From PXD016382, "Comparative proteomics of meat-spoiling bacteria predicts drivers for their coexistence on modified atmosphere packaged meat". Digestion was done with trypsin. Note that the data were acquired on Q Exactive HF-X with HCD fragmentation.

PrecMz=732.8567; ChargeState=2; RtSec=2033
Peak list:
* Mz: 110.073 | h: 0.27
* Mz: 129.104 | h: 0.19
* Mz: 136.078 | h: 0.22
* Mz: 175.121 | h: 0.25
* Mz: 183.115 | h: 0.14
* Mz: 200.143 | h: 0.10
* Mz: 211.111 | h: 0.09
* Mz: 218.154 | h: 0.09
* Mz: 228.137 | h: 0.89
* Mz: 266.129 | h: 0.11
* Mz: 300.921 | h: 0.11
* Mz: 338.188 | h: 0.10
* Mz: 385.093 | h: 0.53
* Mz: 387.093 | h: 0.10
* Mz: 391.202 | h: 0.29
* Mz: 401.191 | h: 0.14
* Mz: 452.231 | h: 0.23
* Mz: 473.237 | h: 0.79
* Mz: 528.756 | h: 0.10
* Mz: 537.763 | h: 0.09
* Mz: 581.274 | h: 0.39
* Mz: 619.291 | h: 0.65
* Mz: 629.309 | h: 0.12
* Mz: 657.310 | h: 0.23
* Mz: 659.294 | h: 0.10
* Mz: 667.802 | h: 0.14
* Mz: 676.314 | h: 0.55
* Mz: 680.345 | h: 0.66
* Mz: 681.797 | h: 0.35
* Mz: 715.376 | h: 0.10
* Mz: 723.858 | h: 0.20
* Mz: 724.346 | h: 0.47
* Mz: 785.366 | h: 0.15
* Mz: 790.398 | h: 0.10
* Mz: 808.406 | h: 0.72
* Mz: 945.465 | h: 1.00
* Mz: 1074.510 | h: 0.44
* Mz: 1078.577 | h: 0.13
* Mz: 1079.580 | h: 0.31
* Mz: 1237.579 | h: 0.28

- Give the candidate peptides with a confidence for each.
  LNYEHQVENYR
Probability: 0.99

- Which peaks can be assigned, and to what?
  y(1) 175.121, y(2) 338.188, y(3) 452.231, y(4) 581.274, y(5) 680.345, y(6) 808.406, y(7) 945.465, y(7)^2 473.237, y(8) 1074.510, y(8)^2 537.763, y(9) 1237.579, y(9)^2 619.291, y(10)^2 676.314, b(2) 228.137, b(3) 391.202, b(5) 657.310, b(6) 785.366, y(6)-18 790.398, y(8)-18^2 528.756, y(10)-17^2 667.802, b(2)-17 211.111, a(2) 200.143, a(5) 629.309, p-18^2 723.858, p-17^2 724.346, HQ internal 266.129, immonium H 110.073, immonium Y 136.078

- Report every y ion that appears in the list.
  y1, y2, y3, y4, y5, y6, y7, y8, y9 and y10.

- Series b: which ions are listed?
  b2, b3, b5 and b6.

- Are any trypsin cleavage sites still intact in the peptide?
  Missed sites: 0.

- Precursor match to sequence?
  The mass error is +13.3 ppm, as the calculated m/z is 732.8469.